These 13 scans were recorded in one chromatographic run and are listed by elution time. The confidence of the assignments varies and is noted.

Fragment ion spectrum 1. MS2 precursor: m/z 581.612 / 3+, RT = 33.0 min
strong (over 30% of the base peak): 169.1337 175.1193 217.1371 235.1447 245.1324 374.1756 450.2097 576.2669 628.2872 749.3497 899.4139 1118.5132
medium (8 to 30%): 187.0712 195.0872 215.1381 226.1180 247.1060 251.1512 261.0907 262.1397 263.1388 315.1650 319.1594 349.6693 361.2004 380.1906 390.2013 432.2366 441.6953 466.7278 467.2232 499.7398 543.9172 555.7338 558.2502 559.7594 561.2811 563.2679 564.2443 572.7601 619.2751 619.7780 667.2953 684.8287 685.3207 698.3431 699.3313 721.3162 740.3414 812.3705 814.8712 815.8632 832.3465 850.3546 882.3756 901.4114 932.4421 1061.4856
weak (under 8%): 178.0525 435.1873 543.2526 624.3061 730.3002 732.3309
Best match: LMELHGEGGGGKGEAGDK with an M+1 precursor - high, 99%
Matched peaks:
187.0712  int(GE)
195.0872  int(HG)
217.1371  a2
245.1324  b2
251.1512  int(LH)
261.0907  int(ME)
262.1397  y2
315.1650  int(KGE)
319.1594  y3
374.1756  b3
380.1906  int(ELH)
390.2013  y4
466.7278  y11++
558.2502  y6-H2O
559.7594  y13++
576.2669  y6
619.2751  y14-H2O++
619.7780  y14-NH3++
628.2872  y14++
684.8287  y15++
732.3309  b16-NH3++
740.3414  y16-H2O++
749.3497  y16++
814.8712  y17++
932.4421  y11
1061.4856  y12
1118.5132  y13

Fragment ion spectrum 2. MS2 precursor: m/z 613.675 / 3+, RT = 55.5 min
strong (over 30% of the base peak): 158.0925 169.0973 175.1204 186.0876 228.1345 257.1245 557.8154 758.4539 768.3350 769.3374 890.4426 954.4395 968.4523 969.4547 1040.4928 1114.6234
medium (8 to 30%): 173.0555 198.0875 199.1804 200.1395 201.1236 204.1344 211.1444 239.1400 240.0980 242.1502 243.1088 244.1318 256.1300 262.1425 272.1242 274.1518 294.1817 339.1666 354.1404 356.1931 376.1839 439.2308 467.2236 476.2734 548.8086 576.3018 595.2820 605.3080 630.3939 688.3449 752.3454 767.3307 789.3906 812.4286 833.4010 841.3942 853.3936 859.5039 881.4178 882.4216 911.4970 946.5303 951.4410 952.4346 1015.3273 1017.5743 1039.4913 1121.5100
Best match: GAQQNIIPASTGAAK[Carbamidomethyl]AVGK - very low, 30%; alternatively GAQQNIIPASTGAAKAVGK[Carbamidomethyl] - very low, 10%
The peaks do not settle the modification site.
Matched peaks for the leading candidate:
204.1344  y2
228.1345  int(AVG)
240.0980  b3-NH3
256.1300  int(PAS)
257.1245  b3
356.1931  int(QNI)
548.8086  y12-H2O++
557.8154  y12++
595.2820  b6-NH3
630.3939  y6
758.4539  y8
859.5039  y9
946.5303  y10
1017.5743  y11
1114.6234  y12

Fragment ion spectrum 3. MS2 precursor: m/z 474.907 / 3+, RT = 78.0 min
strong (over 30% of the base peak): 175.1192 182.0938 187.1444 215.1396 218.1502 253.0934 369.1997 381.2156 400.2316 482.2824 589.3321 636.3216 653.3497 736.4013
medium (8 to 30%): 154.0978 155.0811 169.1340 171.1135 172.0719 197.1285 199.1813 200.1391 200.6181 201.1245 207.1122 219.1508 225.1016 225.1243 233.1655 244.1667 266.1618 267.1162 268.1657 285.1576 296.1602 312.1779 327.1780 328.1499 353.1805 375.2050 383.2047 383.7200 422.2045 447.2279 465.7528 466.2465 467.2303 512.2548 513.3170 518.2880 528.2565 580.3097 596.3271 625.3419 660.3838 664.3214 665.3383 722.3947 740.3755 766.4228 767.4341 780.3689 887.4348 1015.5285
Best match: [Acetyl]-LDHKFDLMYAK - very low, 35%
Matched peaks:
200.1391  y2-H2O
201.1245  y2-NH3
218.1502  y2
219.1508  y2 isotope
381.2156  y3
447.2279  b7-H2O++
512.2548  y4
625.3419  y5
665.3383  b5-H2O
780.3689  b6-H2O
887.4348  y7
1015.5285  y8

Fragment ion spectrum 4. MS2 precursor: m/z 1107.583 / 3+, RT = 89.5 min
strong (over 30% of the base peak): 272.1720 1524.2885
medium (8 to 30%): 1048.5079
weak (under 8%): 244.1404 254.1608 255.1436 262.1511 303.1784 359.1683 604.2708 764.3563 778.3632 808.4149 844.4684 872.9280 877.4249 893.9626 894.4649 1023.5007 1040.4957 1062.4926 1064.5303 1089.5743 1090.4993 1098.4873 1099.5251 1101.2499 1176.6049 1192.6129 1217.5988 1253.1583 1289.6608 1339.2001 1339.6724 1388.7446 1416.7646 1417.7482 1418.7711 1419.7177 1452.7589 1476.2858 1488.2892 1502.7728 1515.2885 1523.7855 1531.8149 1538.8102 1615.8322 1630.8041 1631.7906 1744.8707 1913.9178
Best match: SRDIAVTAYSPLGSPDRPGAAPTAPQLLQDPR with an M+3 precursor - fairly high, 90%
Matched peaks:
244.1404  b2
254.1608  y2-H2O
255.1436  y2-NH3
272.1720  y2
359.1683  b3
844.4684  y16++
893.9626  b17++
894.4649  b17++ isotope
1064.5303  b10
1176.6049  b24++
1416.7646  y14-H2O
1417.7482  y14-NH3
1515.2885  b30-NH3++
1523.7855  b30++
1524.2885  b30++ isotope
1531.8149  y15
1615.8322  y31++
1630.8041  b16

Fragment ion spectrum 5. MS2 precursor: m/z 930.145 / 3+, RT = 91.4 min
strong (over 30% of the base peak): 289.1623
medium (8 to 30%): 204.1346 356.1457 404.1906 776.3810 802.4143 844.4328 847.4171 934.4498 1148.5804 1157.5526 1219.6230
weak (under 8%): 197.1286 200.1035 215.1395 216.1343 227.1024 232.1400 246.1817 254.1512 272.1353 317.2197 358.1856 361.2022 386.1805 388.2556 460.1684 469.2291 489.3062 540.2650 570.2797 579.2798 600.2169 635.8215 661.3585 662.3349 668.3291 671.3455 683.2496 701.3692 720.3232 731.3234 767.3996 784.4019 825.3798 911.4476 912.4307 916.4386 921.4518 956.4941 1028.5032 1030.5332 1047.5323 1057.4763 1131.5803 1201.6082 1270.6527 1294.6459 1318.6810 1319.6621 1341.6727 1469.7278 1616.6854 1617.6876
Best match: GMSKPVTTPEEIAQVATISAN[Deamidated]GDTAIGK with an M+1 precursor - fairly high, 90%
Matched peaks:
197.1286  int(PV)
200.1035  int(AQ)
204.1346  y2
215.1395  int(TI)
216.1343  int(SK)
227.1024  int(PE)
317.2197  y3
356.1457  int(PEE)
388.2556  y4
469.2291  int(PEEI)
489.3062  y5
540.2650  int(PEEIA)
570.2797  b11-H2O++
579.2798  b11++
635.8215  b12++
661.3585  y7
662.3349  b13-H2O++
668.3291  int(PEEIAQ)
671.3455  b13++
701.3692  b7
776.3810  y8
784.4019  b8-H2O
802.4143  b8
847.4171  y9
916.4386  y10-H2O
934.4498  y10
1028.5032  b10
1047.5323  y11
1148.5804  y12
1157.5526  b11
1201.6082  y13-H2O
1219.6230  y13
1318.6810  y14
1341.6727  b13
1469.7278  b14

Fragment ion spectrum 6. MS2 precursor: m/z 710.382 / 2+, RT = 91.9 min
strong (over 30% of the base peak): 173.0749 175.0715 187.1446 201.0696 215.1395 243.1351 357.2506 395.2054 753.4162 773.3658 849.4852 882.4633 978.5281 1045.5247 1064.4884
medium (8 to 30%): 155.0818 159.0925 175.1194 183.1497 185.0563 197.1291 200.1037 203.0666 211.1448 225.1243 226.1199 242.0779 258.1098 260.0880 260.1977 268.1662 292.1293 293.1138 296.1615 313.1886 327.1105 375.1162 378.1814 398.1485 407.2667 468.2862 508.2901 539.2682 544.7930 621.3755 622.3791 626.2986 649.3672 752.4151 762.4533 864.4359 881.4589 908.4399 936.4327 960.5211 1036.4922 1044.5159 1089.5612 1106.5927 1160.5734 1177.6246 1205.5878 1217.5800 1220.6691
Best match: ELAQQ[Deamidated]SLNQFLK - high, 99%
Matched peaks:
215.1395  a2
225.1243  b2-H2O
243.1351  b2
260.1977  y2
296.1615  b3-H2O
313.1886  int(LAQ)
407.2667  y3
544.7930  y9-H2O++
649.3672  y5
762.4533  y6
849.4852  y7
960.5211  y8-H2O
978.5281  y8
1089.5612  y9-NH3
1106.5927  y9
1177.6246  y10

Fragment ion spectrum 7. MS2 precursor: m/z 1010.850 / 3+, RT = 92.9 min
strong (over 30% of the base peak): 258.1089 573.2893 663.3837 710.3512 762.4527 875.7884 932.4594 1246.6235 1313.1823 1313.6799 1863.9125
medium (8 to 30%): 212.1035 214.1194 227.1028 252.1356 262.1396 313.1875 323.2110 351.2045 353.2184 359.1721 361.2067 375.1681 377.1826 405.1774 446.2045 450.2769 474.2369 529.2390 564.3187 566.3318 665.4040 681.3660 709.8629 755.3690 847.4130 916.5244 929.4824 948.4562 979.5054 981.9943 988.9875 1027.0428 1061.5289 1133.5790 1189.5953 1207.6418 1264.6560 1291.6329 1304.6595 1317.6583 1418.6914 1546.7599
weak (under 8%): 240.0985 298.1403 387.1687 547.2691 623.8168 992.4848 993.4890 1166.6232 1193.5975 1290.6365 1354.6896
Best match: EAGFPPGVVNVVPGYGATAGGALTHHPDVDK with an M+1 precursor - fairly high, 90%
Matched peaks:
214.1194  int(VN)
240.0985  b3-H2O
252.1356  int(PPG)
258.1089  b3
262.1396  y2
313.1875  int(VVN)
351.2045  int(PPGV)
353.2184  int(PGVV)
361.2067  y3
375.1681  int(PGYG)
377.1826  a4
387.1687  b4-H2O
405.1774  b4
446.2045  int(PGYGA)
564.3187  int(PPGVVN)
566.3318  int(PGVVNV)
573.2893  y5
623.8168  y12++
709.8629  y14++
710.3512  y6
755.3690  b8
847.4130  y7
932.4594  y19++
948.4562  y8
981.9943  y20++
1061.5289  y9
1166.6232  b12
1189.5953  y11
1246.6235  y12
1264.6560  y26++
1304.6595  y27-NH3++
1313.1823  y27++
1313.6799  y27++ isotope
1317.6583  y13
1418.6914  y14
1546.7599  y16
1863.9125  y19

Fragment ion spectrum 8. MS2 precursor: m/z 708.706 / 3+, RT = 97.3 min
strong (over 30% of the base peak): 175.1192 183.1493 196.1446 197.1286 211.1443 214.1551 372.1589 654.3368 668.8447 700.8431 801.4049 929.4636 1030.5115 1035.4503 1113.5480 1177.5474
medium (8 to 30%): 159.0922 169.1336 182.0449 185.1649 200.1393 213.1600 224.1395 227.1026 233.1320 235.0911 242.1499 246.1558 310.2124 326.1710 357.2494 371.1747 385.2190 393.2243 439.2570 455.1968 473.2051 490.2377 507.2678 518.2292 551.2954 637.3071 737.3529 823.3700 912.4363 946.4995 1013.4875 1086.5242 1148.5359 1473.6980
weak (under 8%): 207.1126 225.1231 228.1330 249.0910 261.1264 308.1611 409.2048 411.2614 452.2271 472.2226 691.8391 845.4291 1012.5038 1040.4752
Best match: IVPIVEPEVLPDGEHDLD[Dehydrated]R - medium, 80%; alternatively IVPIVEPEVLPDGEHD[Dehydrated]LDR - very low, 10%
The peaks do not settle the modification site.
Matched peaks for the leading candidate:
175.1192  y1
185.1649  a2
213.1600  b2
310.2124  b3
385.2190  y3
518.2292  y9++
637.3071  y5
737.3529  y13++
823.3700  y7
1035.4503  y9
1148.5359  y10
1473.6980  y13

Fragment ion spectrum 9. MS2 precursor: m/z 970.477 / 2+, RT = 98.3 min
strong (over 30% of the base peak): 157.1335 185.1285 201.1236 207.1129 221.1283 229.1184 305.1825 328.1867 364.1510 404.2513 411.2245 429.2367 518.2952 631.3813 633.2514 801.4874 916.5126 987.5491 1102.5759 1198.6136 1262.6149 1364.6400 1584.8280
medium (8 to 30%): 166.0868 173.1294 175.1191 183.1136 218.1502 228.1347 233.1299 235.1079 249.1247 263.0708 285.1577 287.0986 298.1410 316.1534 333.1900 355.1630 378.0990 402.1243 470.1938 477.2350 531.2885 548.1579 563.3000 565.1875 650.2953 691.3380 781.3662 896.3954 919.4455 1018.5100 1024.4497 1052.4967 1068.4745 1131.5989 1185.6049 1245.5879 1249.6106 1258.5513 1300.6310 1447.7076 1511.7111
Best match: IDVTFDM[Oxidation]DAN[Deamidated]GILNVSAK - fairly high, 90%
Matched peaks:
201.1236  a2
218.1502  y2
221.1283  int(TF-CO)
228.1347  int(LN)
229.1184  b2
249.1247  int(TF)
263.0708  int(DM[Oxidation])
298.1410  int(DVT-H2O)
305.1825  y3
316.1534  int(DVT)
328.1867  b3
364.1510  int(TFD)
378.0990  int(DM[Oxidation]D)
404.2513  y4
411.2245  b4-H2O
429.2367  b4
518.2952  y5
631.3813  y6
691.3380  b6
801.4874  y8
916.5126  y9
987.5491  y10
1102.5759  y11
1249.6106  y12
1364.6400  y13
1447.7076  y14-CH4SO
1511.7111  y14

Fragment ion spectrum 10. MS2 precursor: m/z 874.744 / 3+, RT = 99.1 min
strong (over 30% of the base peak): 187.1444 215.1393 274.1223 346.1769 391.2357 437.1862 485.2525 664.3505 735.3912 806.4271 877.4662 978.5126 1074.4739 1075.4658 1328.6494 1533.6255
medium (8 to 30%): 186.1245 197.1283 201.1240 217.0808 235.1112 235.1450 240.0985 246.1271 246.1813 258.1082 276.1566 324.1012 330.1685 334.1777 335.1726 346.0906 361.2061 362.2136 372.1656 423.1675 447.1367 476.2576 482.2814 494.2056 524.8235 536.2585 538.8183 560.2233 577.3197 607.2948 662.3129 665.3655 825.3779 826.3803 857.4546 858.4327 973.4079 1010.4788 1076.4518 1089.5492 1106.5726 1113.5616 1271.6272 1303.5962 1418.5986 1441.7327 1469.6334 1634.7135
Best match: LC[Carbamidomethyl]YVALDFEQEM[Oxidation]QTAAASTSLEK with an M+1 precursor - high, 99%
Matched peaks:
246.1271  a2
274.1223  b2
276.1566  y2
330.1685  int(SLE)
334.1777  int(YVA)
423.1675  int(C[Carbamidomethyl]YV)
437.1862  b3
494.2056  int(C[Carbamidomethyl]YVA)
536.2585  b4
577.3197  y5
607.2948  b5
664.3505  y6
735.3912  y7
806.4271  y8
877.4662  y9
978.5126  y10
1089.5492  y11-NH3
1106.5726  y11

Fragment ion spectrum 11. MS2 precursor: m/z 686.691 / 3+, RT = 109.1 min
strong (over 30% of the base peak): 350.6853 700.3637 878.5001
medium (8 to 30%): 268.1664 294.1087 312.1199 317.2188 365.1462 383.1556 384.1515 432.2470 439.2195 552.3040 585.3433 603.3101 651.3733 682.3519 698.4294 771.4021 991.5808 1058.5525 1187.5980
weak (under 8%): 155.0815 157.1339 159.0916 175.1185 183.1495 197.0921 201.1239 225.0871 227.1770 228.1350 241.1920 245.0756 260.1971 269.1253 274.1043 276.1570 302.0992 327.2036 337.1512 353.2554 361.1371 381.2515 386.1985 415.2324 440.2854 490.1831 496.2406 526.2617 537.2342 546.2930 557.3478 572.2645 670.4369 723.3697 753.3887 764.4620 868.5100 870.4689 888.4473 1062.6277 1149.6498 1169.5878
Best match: LGPLGFLSTGDEVAPGNN[Deamidated]GLK with an M+1 precursor - medium, 80%
Matched peaks:
155.0815  int(GP)
201.1239  int(LS)
245.0756  int(DE)
260.1971  y2
268.1664  b3
269.1253  int(PGN)
274.1043  int(TGD)
302.0992  int(GDE)
317.2188  y3
350.6853  y7++
353.2554  a4
361.1371  int(STGD)
381.2515  b4
384.1515  int(PGNN[Deamidated])
415.2324  int(PLGF)
432.2470  y4
546.2930  y5
557.3478  a6
585.3433  b6
603.3101  y6
698.4294  b7
700.3637  y7
771.4021  y8
870.4689  y9
1058.5525  b11
1169.5878  b12-H2O
1187.5980  b12

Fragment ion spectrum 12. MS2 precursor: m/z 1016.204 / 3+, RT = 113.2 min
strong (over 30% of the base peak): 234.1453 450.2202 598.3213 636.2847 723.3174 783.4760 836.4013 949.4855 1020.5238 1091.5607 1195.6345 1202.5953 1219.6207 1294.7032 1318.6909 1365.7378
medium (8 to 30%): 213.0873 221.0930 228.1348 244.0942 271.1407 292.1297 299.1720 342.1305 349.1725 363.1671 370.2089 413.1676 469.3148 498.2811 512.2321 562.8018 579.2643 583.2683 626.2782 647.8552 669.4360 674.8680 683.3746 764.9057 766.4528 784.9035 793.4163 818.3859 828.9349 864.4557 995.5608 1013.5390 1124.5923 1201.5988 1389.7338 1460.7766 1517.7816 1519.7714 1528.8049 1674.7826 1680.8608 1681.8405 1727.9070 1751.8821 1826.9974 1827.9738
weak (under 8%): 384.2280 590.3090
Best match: KLNLSINPDEAVAYGAAVQAAILSGETDSK with an M+1 precursor - fairly high, 90%
Matched peaks:
213.0873  int(PD)
221.0930  int(YG)
228.1348  int(LN)
234.1453  y2
271.1407  int(QAA)
292.1297  int(AYG)
299.1720  int(AVQ)
342.1305  int(PDE)
349.1725  y3
363.1671  int(AYGA)
370.2089  int(AAVQ)
384.2280  int(QAAI)
413.1676  int(PDEA)
450.2202  y4
469.3148  b4
498.2811  b9++
562.8018  b10++
579.2643  y5
598.3213  b11++
636.2847  y6
647.8552  b12++
669.4360  b6
683.3746  b13++
723.3174  y7
764.9057  b14++
766.4528  b7-NH3
783.4760  b7
784.9035  b15-NH3++
793.4163  b15++
818.3859  y8-H2O
828.9349  b16++
836.4013  y8
864.4557  b17++
949.4855  y9
995.5608  b9
1013.5390  b20++
1020.5238  y10
1091.5607  y11
1124.5923  b10
1195.6345  b11
1201.5988  y12-H2O
1202.5953  y12-NH3
1219.6207  y12
1294.7032  b12
1318.6909  y13
1365.7378  b13
1389.7338  y14
1517.7816  y16
1528.8049  b14
1680.8608  y17
1727.9070  b17
1751.8821  y18

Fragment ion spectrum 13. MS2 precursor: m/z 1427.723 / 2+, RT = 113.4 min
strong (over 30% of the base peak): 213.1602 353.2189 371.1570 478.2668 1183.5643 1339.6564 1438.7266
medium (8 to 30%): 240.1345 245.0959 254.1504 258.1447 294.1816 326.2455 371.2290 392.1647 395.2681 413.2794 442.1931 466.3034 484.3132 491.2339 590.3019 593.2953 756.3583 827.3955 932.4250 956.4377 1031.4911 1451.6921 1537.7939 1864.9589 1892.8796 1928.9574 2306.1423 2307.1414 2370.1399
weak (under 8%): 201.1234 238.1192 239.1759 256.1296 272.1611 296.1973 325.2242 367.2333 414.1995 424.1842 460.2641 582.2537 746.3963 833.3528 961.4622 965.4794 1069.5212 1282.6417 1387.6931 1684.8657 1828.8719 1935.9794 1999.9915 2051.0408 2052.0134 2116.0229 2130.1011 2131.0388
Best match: VIISAPSADAPM[Oxidation]FVVGVNLEAYDPSFK with an M+1 precursor - fairly high, 95%
Matched peaks:
201.1234  int(IS)
213.1602  b2
238.1192  int(SAP-H2O)
245.0959  int(PM[Oxidation])
254.1504  int(ISA-H2O)
256.1296  int(SAP)
272.1611  int(ISA)
294.1816  y2
326.2455  b3
371.1570  int(PSAD)
392.1647  int(PM[Oxidation]F)
395.2681  b4-H2O
413.2794  b4
442.1931  int(PSADA)
466.3034  b5-H2O
478.2668  y4
484.3132  b5
491.2339  int(PM[Oxidation]FV)
590.3019  int(PM[Oxidation]FVV)
593.2953  y5
756.3583  y6
827.3955  y7
956.4377  y8
1069.5212  y9
1183.5643  y10
1282.6417  y11
1339.6564  y12
1438.7266  y13
1537.7939  y14
1684.8657  y15
1864.9589  y17-CH4SO
1928.9574  y17
1935.9794  y18-CH4SO
1999.9915  y18
2306.1423  y22-CH4SO
2307.1414  y22-CH4SO isotope
2370.1399  y22

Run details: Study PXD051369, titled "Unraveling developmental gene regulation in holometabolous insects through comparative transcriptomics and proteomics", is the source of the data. The sample comes from Bombyx mori. The sample: material: whole animal; time: egg, freshly laid (white); stage: egg. Protease for the digest: trypsin. Instrument = Orbitrap Exploris 480; fragmentation = HCD.